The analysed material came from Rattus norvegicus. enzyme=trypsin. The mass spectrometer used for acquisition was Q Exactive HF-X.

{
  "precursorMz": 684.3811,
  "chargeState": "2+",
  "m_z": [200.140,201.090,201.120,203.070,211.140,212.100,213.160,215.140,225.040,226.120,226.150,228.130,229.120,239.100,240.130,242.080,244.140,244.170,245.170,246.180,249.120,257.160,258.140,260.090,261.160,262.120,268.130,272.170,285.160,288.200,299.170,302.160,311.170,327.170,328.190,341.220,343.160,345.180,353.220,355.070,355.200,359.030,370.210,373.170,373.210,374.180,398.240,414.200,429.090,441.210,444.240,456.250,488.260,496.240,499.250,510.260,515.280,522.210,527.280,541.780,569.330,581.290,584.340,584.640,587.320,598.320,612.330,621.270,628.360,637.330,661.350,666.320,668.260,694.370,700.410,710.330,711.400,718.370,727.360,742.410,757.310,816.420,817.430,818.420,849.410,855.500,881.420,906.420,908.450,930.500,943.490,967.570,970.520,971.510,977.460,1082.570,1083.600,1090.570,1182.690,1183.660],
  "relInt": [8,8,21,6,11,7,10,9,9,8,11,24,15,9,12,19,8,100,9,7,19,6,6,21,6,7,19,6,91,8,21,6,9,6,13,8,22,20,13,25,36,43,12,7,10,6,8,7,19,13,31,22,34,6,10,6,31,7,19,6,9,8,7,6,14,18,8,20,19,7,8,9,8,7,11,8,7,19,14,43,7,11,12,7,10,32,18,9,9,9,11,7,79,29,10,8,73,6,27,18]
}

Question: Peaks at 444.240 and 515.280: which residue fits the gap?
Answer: Observed 71.040, residue mass 71.037, matched to alanine (A).

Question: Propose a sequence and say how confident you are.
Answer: GQVLDINLAAEPK, probability 0.99

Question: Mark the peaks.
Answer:
| m/z | ion |
|---|---|
| 244.170 | y2+ |
| 257.160 | a3+ |
| 268.130 | b3-NH3+ |
| 285.160 | b3+ |
| 299.170 | internal NLA |
| 341.220 | internal QVL |
| 343.160 | internal DIN |
| 355.200 | y3-H2O+ |
| 370.210 | internal NLAA |
| 373.210 | y3+ |
| 398.240 | b4+ |
| 444.240 | y4+ |
| 496.240 | b5-NH3+ |
| 515.280 | y5+ |
| 628.360 | y6+ |
| 742.410 | y7+ |
| 855.500 | y8+ |
| 970.520 | y9+ |
| 1083.600 | y10+ |
| 1182.690 | y11+ |

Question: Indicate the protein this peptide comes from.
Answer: Heterogeneous nuclear ribonucleoprotein C (Hnrnpc, G3V9R8), residues 77 to 89.